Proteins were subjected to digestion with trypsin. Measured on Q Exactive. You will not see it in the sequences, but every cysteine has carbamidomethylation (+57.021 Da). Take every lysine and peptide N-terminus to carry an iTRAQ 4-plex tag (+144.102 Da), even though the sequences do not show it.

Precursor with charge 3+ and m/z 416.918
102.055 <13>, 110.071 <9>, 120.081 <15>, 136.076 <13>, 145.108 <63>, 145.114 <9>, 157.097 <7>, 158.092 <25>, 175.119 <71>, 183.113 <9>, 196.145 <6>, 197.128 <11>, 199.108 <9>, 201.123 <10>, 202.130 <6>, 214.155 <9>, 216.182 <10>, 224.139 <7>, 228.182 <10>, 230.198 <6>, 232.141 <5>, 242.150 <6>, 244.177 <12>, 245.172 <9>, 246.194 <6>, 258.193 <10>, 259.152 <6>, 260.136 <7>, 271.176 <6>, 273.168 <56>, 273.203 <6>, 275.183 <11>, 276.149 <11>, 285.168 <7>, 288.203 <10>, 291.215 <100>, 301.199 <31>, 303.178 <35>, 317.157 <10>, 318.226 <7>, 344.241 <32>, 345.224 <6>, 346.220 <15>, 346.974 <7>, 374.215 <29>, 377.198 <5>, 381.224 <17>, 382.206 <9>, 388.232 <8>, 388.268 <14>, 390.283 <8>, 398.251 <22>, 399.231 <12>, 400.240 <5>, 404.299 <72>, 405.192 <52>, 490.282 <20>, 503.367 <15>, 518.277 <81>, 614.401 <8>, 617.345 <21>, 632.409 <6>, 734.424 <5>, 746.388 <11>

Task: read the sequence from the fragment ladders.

A neutral mass of 1247.732 Da follows from the precursor at m/z 416.918 with charge 3+.

Take water plus a proton (19.018) as the start and read the y series from the C-terminus:
y1 291.215: +272.197 = K(+144.10)
y2 404.299: +113.084 = L/I
y3 503.367: +99.068 = V
y4 632.409: +129.042 = E
Whole peptide (MH+) minus the last y ion: 616.33 = a gap, not read here

Series: b; read from: N-terminus; start: a proton (1.007):
b1 276.149: +275.142 = M with the terminal +144.10
b2 405.192: +129.043 = E
b3 518.277: +113.085 = L/I
b4 617.345: +99.068 = V
b5 746.388: +129.043 = E
Remainder from the last b ion to MH+ minus water: 484.34 = a gap, not read here

Calculated mass 1247.740 Da; matched peptide MELVEVLK. Telling L from I takes more than these masses.

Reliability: secure, 99%
Fragment assignments: {"102.055": "Imm-E", "145.108": "intact tag", "273.203": "y1-H2O", "276.149": "b1", "291.215": "y1", "377.198": "a2", "404.299": "y2", "405.192": "b2", "490.282": "a3", "503.367": "y3", "518.277": "b3", "614.401": "y4-H2O", "617.345": "b4", "632.409": "y4", "746.388": "b5"}